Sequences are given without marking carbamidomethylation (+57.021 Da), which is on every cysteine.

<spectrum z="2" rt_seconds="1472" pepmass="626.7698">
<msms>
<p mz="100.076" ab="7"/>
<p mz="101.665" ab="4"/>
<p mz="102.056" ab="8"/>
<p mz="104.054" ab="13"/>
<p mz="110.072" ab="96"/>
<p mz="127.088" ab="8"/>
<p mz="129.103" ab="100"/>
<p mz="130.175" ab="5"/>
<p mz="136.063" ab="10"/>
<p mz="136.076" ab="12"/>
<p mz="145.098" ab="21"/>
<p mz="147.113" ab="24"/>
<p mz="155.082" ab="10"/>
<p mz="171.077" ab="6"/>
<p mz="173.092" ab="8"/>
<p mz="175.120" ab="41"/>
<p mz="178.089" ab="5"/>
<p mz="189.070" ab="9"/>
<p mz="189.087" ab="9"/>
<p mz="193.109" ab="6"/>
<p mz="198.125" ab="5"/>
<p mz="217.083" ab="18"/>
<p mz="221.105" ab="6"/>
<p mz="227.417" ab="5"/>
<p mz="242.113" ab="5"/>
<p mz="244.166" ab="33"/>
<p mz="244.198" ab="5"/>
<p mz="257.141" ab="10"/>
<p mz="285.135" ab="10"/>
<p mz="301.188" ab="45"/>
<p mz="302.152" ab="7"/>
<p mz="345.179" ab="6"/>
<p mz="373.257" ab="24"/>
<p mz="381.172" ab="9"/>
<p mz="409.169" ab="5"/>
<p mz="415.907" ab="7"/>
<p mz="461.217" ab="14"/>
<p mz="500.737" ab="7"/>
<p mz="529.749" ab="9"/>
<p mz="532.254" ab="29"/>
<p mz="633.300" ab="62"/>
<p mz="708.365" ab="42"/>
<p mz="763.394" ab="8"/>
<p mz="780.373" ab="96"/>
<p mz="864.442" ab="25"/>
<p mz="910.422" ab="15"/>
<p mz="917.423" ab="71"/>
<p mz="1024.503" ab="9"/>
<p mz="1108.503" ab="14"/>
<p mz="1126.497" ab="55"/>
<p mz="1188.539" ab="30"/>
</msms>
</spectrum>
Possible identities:
* MGM[+15.9949]HFTACGPK: likely, 65%
* M[+15.9949]GMHFTACGPK: long shot, 30%
Source protein: Ornithine carbamoyltransferase (HMPREF9195_01151, A0AA87TEX5)
Labelled peaks (top candidate): imm M at 104.054, imm H at 110.072, internal GP-CO at 127.088, y1-H2O at 129.103, internal TA-CO at 145.098, y1 at 147.113, internal GP at 155.082, internal TA at 173.092, b2 at 189.070, y2 at 244.166, internal HF-CO at 257.141, internal HF at 285.135, y3 at 301.188, b4-CH4SO at 409.169, y4 at 461.217, y5 at 532.254, y6 at 633.300, y7 at 780.373, y8 at 917.423

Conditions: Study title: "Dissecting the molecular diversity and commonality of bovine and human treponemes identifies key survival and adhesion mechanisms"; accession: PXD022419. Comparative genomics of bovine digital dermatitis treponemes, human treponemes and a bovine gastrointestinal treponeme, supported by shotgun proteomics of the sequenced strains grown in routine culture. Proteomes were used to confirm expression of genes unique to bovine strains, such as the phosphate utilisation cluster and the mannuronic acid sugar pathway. Sample conditions: organism: Treponema sp. T19; material: cell pellet. Protease used: trypsin. Spectra were acquired on Q Exactive.